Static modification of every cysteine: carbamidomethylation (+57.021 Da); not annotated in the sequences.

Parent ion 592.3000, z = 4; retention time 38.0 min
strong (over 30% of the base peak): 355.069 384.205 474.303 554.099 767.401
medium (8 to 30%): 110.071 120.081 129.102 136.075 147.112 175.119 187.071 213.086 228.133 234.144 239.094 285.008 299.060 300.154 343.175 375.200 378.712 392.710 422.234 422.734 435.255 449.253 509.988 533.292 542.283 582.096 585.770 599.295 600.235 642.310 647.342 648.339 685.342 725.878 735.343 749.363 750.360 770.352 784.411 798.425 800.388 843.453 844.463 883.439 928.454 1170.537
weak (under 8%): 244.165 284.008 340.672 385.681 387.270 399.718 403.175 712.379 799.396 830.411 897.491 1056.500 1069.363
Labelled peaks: y1+ +K (147.112) | y2+ +S (234.144) | y5+ +GIE (533.292) | y7+ +PH (767.401) | y7++ (384.205) | y10+ +SSD (1056.500) | y11+ +N (1170.537) | y11++ (585.770) | y12++ +L (642.310) | y14++ +GE (735.343) | b6+ (685.342) | b6++ (343.175) | b7+ +V (784.411) | b7++ (392.710) | b8+ +L (897.491) | b8++ (449.253) | b10++ +GE (542.283) | b15++ (800.388) | y1-H2O+ (129.102) | y7-H2O++ (375.200) | b4-H2O++ (228.133) | LGE internal (300.154) | imm. H (110.071)
Candidate peptides:
* KRGMPDVLGELNSSDPHGIESK, 90%
Mods: none
Chemical formula: C99H164N30O35S
Calculated mass: 2365.1696 Da
Mass error: +0.5 ppm
Cleavages seen: 10 of 21
Protein: Transcription factor RelB (RELB, Q01201)
Organism: Homo sapiens
Order not fixed by the main ion series: K1-D6, G9-E10, S13-D15, P16-H17, G18-E20

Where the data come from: The sample was taken from Homo sapiens. Proteolytic enzyme: trypsin. Ions fragmented via HCD.